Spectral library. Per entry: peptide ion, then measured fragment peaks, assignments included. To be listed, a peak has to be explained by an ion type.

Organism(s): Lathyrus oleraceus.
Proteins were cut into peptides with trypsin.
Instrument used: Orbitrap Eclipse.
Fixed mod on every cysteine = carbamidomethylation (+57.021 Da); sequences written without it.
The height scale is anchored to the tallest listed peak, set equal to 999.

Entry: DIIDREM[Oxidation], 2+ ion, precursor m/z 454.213
84.044 11 imm(E-18)
86.096 218 imm(L/I)
88.039 20 a1
166.053 13 y1
201.123 999 a2
229.118 72 b2
277.086 14 y2-18
340.159 22 y5^2
385.220 19 IDR internal
387.199 47 y3-64
433.187 10 y3-18
451.198 58 y3
502.227 108 y4-64
514.264 25 IDRE internal
548.215 23 y4-18
566.224 276 y4
615.310 343 y5-64
661.298 46 y5-18
679.308 552 y5
Certainty: confident, 99%